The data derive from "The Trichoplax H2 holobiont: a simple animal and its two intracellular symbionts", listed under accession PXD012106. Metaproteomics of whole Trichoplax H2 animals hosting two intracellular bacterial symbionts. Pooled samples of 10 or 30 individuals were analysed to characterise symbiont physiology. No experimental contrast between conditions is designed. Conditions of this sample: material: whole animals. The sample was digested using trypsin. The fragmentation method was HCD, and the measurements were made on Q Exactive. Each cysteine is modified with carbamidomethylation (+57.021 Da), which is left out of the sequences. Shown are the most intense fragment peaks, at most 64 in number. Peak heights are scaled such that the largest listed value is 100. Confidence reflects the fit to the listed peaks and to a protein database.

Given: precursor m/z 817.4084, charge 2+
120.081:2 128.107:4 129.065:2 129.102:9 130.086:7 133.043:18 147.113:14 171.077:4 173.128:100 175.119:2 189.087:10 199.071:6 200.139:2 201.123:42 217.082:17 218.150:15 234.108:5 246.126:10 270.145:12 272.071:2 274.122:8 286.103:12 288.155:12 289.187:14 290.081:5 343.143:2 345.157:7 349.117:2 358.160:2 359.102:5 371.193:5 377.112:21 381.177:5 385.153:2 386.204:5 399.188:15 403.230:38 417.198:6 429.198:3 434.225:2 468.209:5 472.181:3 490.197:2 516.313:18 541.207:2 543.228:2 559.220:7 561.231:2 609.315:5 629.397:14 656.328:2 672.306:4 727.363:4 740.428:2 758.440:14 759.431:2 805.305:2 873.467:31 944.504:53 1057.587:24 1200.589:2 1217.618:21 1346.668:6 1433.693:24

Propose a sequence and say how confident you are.
1. SISECLADELINAAK (secure)

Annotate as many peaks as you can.
129.102 y1-H2O, 130.086 y1-NH3, 133.043 C(cam) immonium, 147.113 y1, 173.128 a2, 189.087 internal-SE-CO, 199.071 internal-SE-H2O, 200.139 y2-H2O, 201.123 b2, 217.082 internal-SE, 218.150 y2, 246.126 internal-CL-CO, 270.145 b3-H2O, 272.071 internal-EC-H2O, 274.122 internal-CL, 288.155 b3, 289.187 y3, 290.081 internal-EC, 345.157 internal-CLA, 358.160 internal-DEL, 359.102 internal-SEC-H2O, 377.112 internal-SEC, 386.204 y4-NH3, 399.188 b4-H2O, 403.230 y4, 417.198 b4, 429.198 internal-LADE, 490.197 internal-ISEC, 516.313 y5, 559.220 b5-H2O, 609.315 y11 2+, 629.397 y6, 672.306 b6-H2O, 740.428 y7-H2O, 758.440 y7, 873.467 y8, 944.504 y9, 1057.587 y10, 1200.589 y11-NH3, 1217.618 y11, 1346.668 y12, 1433.693 y13

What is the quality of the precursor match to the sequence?
The calculated value is m/z 817.4087, and the resulting error is -0.4 ppm.

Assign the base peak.
The ion a2 gives the peak at m/z 173.128; it corresponds to the first 2 residues (SI), charge 1+, minus CO.